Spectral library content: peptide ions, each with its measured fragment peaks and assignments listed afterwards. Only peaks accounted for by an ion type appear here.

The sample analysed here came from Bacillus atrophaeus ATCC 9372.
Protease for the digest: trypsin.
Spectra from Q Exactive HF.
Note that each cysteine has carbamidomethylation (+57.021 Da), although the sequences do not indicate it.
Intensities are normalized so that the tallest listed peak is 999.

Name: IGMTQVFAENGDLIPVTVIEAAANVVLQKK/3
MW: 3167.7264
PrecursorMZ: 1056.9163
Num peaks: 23
280.164 387 int(PVT-H2O)
298.175 249 int(PVT)
397.244 235 int(PVTV)
510.328 126 int(PVTVI)
516.350 102 y4
531.258 82 b5
613.306 91 b6-NH3
615.417 91 y5
630.332 157 b6
777.394 85 b7
828.529 97 y7
840.508 359 y16²⁺
899.565 139 y8
970.601 161 y9
1041.645 209 y10
1170.680 257 y11
1263.562 117 b12
1270.200 95 y24²⁺
1283.760 312 y12
1359.616 72 b13-NH3
1376.657 155 b13
1489.733 223 b14
1680.000 999 y16
Estimated confidence: confident

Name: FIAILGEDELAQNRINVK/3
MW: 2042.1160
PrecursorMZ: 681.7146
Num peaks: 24
147.113 181 y1
157.133 257 int(IA-CO)
185.128 242 int(IA)
214.118 168 int(NV)
233.164 999 a2
261.159 508 b2
298.209 84 int(IAI)
313.184 190 int(LAQ)
332.195 469 b3
360.224 91 y3
445.280 107 b4
592.837 91 y10²⁺
593.340 114 y10²⁺+i
714.866 89 y12²⁺
743.380 531 y13²⁺
799.928 594 y14²⁺
856.459 153 y15²⁺
856.966 189 y15²⁺+i
871.509 125 y7
891.987 619 y16²⁺
942.549 242 y8
1055.624 83 y9
1184.657 81 y10
1485.738 104 y13
Estimated confidence: confident

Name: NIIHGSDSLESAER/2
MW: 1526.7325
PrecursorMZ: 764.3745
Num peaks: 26
110.072 363 imm H
175.119 123 y1
195.088 84 int(HG)
200.139 581 a2
223.157 32 int(IH-CO)
228.134 682 b2
251.150 114 int(IH)
308.170 45 int(IHG)
341.217 163 b3
450.285 60 a4
462.232 114 y4
478.276 143 b4
535.293 32 b5
585.263 122 y11-H2O²⁺
594.268 971 y11²⁺
650.808 266 y12²⁺
737.355 63 b7
755.367 89 p-H2O²⁺
755.860 97 p-NH3²⁺
791.389 203 y7
906.409 97 y8
993.447 178 y9
1032.457 58 y10-H2O
1050.470 999 y10
1187.528 722 y11
1300.611 204 y12
Estimated confidence: confident

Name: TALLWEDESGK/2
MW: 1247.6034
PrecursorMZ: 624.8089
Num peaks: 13
129.102 439 y1-H2O
130.086 157 y1-NH3
145.097 297 a2
147.113 229 y1
173.092 767 b2
286.175 591 b3
291.165 154 y3
420.203 83 y4
535.229 179 y5
646.269 115 y6-H2O
664.276 348 y6
850.355 999 y7
963.436 467 y8
Estimated confidence: confident